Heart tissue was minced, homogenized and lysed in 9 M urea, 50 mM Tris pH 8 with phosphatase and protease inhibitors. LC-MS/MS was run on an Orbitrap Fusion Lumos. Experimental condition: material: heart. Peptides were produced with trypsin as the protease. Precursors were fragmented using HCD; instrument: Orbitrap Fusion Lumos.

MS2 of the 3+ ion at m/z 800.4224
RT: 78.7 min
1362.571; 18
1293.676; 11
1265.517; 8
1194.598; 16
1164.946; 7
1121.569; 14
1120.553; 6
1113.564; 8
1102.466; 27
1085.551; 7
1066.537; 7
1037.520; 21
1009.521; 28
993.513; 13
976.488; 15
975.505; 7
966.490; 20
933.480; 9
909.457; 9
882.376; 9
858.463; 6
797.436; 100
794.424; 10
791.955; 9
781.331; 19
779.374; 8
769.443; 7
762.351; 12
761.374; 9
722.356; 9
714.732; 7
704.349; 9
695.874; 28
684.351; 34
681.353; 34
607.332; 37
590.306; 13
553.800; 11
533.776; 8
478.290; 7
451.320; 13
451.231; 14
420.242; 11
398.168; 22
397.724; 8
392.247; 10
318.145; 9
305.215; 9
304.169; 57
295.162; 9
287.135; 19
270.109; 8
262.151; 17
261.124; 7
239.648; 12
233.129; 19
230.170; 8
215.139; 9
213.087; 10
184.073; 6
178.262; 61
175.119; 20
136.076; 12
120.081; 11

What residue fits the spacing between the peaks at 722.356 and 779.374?
Here the gap is 57.018, a match for glycine (G) with its residue mass of 57.021.

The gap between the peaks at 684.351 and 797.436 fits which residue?
The peaks are 113.085 apart, matching leucine or isoleucine (L/I) with residue mass 113.084.

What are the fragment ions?
175.119 y1 +R
478.290 y3 +RF
239.648 y3^2
607.332 y4 +E
304.169 y4^2
722.356 y5 +N[Deamidated]
779.374 y6 +G
993.513 y8 +TI
553.800 y9^2 +I
695.874 y12^2 +GQV
858.463 y15^2 +LPD
392.247 b1 +[TMTpro]-S
684.351 b3 +YE
797.436 b4 +L
1009.521 b6 +PD
1066.537 b7 +G
1194.598 b8 +Q
1293.676 b9 +V
590.306 y4-NH3
295.162 y4-H2O^2
704.349 y5-H2O
761.374 y6-H2O
762.351 y6-NH3
975.505 y8-H2O
976.488 y8-NH3
769.443 a4
794.424 precursor-H2O^3
213.087 internal PD
215.139 internal IT
270.109 internal PDG
398.168 internal PDGQ
120.081 imm(F)
136.076 imm(Y)
305.215 cleaved tag

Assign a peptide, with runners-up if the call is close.
[TMTpro]-SYELPDGQVITIGN[Deamidated]ERFR
P(correct): 0.99
Other contenders: none

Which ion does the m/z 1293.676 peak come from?
m/z 1293.676 is labelled b9, which refers to the first 9 residues (SYELPDGQV), charge 1+.

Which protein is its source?
Actin, cytoplasmic 2 (Actg1, P63260), residues 239 to 256; it is shared, with other genes numbering 7.

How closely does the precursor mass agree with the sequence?
The m/z calculates to 800.4224, so the error is 0.0 ppm.